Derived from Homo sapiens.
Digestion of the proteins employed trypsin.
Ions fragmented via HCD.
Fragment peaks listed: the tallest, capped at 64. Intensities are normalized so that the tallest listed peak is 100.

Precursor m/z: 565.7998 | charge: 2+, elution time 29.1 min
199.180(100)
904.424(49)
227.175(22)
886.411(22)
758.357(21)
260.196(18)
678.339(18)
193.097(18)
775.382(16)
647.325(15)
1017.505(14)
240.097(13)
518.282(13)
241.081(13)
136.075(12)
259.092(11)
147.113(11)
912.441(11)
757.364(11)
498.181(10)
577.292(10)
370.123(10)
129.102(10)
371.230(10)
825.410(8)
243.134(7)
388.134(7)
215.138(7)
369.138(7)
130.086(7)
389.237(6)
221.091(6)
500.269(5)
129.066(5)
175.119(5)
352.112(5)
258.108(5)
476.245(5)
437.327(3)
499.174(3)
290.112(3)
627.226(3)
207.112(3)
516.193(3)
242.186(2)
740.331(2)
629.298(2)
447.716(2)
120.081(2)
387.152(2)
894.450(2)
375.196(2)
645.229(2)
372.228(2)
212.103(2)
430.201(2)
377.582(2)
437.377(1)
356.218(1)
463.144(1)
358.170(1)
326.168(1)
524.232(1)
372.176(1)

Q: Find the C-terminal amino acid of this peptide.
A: That is lysine (K).

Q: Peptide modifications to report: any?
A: Yes. The peptide carries the following: deamidation on Q3.

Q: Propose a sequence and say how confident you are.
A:
1. LLQ[Deamidated]QEEEIK (99%)

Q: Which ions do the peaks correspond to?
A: [(147.113, "y1"), (260.196, "y2"), (389.237, "y3"), (518.282, "y4"), (647.325, "y5"), (775.382, "y6"), (904.424, "y7"), (1017.505, "y8"), (227.175, "b2"), (356.218, "b3"), (129.102, "y1-18"), (130.086, "y1-17"), (242.186, "y2-18"), (371.230, "y3-18"), (500.269, "y4-18"), (757.364, "y6-18"), (758.357, "y6-17"), (886.411, "y7-18"), (199.180, "a2"), (215.138, "int. LQ[Deamidated]-28"), (241.081, "int. EE-18"), (243.134, "int. LQ[Deamidated]"), (258.108, "int. Q[Deamidated]Q"), (259.092, "int. EE"), (369.138, "int. Q[Deamidated]QE-18"), (370.123, "int. EEE-18"), (372.176, "int. EEI"), (387.152, "int. Q[Deamidated]QE"), (388.134, "int. EEE"), (516.193, "int. Q[Deamidated]QEE")]

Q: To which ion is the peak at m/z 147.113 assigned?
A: It is y1 at m/z 147.113: the last residue (K), charge 1+.